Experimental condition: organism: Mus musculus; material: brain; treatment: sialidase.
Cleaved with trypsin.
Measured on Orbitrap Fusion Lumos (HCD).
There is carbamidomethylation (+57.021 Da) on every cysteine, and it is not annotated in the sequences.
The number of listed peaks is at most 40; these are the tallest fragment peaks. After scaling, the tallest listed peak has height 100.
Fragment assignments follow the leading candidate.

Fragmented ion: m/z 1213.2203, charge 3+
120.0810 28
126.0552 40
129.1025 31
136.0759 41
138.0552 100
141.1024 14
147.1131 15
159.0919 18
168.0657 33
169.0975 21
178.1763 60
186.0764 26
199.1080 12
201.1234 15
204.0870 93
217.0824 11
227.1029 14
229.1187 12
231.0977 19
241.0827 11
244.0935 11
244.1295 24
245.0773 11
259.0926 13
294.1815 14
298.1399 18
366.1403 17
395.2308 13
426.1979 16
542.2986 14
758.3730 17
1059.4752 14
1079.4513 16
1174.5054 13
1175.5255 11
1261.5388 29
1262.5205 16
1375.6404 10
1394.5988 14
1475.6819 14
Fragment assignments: 147.11 y1; 294.18 y2; 395.23 y3; 542.30 y4; 758.37 y6; 1059.48 y8; 1174.51 y9; 1261.54 y10; 1475.68 y12; 1079.45 b9; 1394.60 b12; 129.10 y1-H2O; 120.08 immonium F; 136.08 immonium Y; 159.09 immonium W
ID: EALKDEYDDLSDLTPAQQETLSDWDSQ[Deamidated]FTFK via the M+1 peak
Estimated confidence: 50%
Could also be: EALKDEYDDLSDLTPAQ[Deamidated]QETLSDWDSQ[Deamidated]FTFK (20%); EALKDEYDDLSDLTPAQQ[Deamidated]ETLSDWDSQ[Deamidated]FTFK (15%); anything else (15%)
Precursor neutral mass: 3636.639 Da (M+1 peak)